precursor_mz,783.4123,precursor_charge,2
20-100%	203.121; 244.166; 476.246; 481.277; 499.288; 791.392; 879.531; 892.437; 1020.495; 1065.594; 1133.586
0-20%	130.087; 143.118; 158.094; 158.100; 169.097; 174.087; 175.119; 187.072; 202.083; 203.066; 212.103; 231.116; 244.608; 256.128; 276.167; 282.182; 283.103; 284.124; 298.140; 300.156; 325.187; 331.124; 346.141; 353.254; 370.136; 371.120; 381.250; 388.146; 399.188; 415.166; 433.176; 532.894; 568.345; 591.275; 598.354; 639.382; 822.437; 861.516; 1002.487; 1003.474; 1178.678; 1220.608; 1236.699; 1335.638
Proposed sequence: NSEGLGEPALVPGTPK
Chance of being right: 0.99
Runners-up: n/a
Modifications: none; Theoretical neutral mass: 1564.8097 Da; Intensity explained: 49%; Bond coverage: 8 of 15; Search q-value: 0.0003; Protein: Titin (Ttn, A2ASS6); Residues: 23624-23639; Protein's organism: Mus musculus; Termini: one end was not made by the enzyme; Residues whose order the peaks leave open: N1-S2, G6-E7, P8-L10, P12-T14, P15-K16
Assignments: 130.09 = y1-NH3, 169.10 = int(PA), 174.09 = a2, 187.07 = int(EG), 202.08 = b2, 244.17 = y2, 256.13 = int(PGT), 282.18 = int(PAL), 284.12 = int(GEP), 298.14 = int(EPA), 300.16 = int(EGL), 331.12 = b3, 370.14 = b4-H2O, 371.12 = b4-NH3, 381.25 = int(PALV), 388.15 = b4, 481.28 = y5-H2O, 499.29 = y5, 598.35 = y6, 861.52 = y9-H2O, 879.53 = y9, 1065.59 = y11, 1178.68 = y12

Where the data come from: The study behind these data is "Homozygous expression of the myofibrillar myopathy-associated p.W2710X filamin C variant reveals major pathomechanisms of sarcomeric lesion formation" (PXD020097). Derived from Mus musculus. Cleaved with trypsin. What were the spectra measured on? Q Exactive.